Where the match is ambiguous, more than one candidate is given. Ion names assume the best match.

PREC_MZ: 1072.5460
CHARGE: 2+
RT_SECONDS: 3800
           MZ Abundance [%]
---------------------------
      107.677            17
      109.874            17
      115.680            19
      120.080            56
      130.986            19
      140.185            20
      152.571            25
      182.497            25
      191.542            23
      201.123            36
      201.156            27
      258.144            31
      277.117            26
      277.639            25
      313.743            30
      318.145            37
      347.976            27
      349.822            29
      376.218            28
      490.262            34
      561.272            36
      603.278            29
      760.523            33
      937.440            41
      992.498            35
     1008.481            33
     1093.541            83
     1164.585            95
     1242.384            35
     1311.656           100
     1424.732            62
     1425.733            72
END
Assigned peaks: y13 = 1311.656 | y12 = 1164.585 | y11 = 1093.541 | y14 13C = 1425.733 | y14 = 1424.732 | F immonium = 120.080 | b2 = 201.123 | y10 = 992.498 | y5 = 490.262 | int. SGI = 258.144 | y4 = 376.218
Top candidate: VTFDSGILFATNSSTLNASAK, probability 90%
Formula: C94H150N24O33
Error: -1.1 ppm
Cleavages seen: 8 of 20
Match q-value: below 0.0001
Measured neutral mass: 2143.077 Da
Residues whose order the peaks leave open: V1-T2, F3-I7, N12-L16, A18-K21

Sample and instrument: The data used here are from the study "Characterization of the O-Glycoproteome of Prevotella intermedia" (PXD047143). organism=Prevotella intermedia ATCC 25611 = DSM 20706. Sample details: strain: ATCC 25611. Digestion protease: trypsin. Acquisition instrument: Orbitrap Fusion Lumos.